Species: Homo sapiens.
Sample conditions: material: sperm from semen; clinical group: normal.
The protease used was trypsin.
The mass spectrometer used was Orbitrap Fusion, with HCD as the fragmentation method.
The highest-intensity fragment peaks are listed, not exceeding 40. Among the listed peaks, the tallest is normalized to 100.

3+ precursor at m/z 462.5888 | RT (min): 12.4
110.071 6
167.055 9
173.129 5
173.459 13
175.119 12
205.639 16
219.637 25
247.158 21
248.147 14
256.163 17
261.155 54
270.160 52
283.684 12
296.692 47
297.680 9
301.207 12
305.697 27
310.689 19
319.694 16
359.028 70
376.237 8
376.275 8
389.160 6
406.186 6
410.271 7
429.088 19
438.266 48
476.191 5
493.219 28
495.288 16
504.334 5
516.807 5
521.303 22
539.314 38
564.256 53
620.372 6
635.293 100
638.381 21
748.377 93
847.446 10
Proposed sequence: [+229.1629]-AHTVLAASC[+57.0215]AR
Match confidence: 99%
PTMs: a TMT 6/10/11-plex tag on the N-terminus and carbamidomethylation on C9
Formula: C55[13C]4H101N18[15N]O17S
Source protein: Protein THEM6 (THEM6, Q8WUY1)
Species: Homo sapiens
Order taken from the database: C9-A10
Peak identities: imm H 110.07; y1 175.12; b2++ 219.64; internal LAA 256.16; b3-H2O++ 261.16; b3++ 270.16; b1 301.21; b4-H2O++ 310.69; b4++ 319.69; b5++ 376.24; y3-NH3 389.16; y3 406.19; a2 410.27; b2 438.27; y4-NH3 476.19; y4 493.22; b3-H2O 521.30; b3 539.31; y5 564.26; b4-H2O 620.37; y6 635.29; b4 638.38; y7 748.38; y8 847.45